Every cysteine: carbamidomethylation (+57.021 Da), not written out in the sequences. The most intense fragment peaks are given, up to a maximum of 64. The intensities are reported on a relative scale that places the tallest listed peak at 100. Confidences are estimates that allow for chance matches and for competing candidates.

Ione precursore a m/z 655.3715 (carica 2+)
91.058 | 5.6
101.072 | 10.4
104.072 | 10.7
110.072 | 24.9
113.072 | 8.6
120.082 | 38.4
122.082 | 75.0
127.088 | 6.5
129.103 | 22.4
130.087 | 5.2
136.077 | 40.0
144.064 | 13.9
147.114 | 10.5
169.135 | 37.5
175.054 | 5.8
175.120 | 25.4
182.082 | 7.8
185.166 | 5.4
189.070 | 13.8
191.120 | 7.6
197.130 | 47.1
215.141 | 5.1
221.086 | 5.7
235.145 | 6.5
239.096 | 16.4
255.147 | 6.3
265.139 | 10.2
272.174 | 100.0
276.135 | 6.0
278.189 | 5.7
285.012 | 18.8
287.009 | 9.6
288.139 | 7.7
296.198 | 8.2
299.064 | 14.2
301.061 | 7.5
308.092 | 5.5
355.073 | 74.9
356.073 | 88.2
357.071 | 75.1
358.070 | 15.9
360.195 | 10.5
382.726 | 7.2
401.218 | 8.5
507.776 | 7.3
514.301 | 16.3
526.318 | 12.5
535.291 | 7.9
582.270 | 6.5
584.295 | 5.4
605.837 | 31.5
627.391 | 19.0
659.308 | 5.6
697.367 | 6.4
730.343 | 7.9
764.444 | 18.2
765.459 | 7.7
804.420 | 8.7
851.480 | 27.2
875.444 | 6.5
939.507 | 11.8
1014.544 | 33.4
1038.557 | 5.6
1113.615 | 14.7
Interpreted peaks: 110.07 -> immonium H, 120.08 -> immonium F, 129.10 -> y1-H2O, 130.09 -> y1-NH3, 147.11 -> y1, 169.14 -> a2, 197.13 -> b2, 278.19 -> b3-H2O, 296.20 -> b3, 507.78 -> y9^2+, 514.30 -> b5, 627.39 -> b6, 1014.54 -> y9, 1113.62 -> y10
Putative peptide: PVVFALSNPTHK (medium)

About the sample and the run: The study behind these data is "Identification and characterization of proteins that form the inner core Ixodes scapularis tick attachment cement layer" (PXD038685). The study's record names Ixodes scapularis and Oryctolagus cuniculus. The study identifies proteins forming the inner core layer of Ixodes scapularis attachment cement, aiming to find targets whose disruption would prevent tick feeding. Cement was isolated by laser-capture microdissection from cryosections of rabbit skin biopsies at sites where adult female ticks had been attached for 6 h or 24 h, and proteins were identified by LC-MS/MS, with unfed tick mouthparts used for comparison. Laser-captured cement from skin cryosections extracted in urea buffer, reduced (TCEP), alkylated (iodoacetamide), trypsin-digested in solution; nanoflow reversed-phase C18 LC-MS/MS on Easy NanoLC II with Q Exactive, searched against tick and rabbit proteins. Proteolysis was carried out with trypsin. The peptides were measured on Q Exactive HF.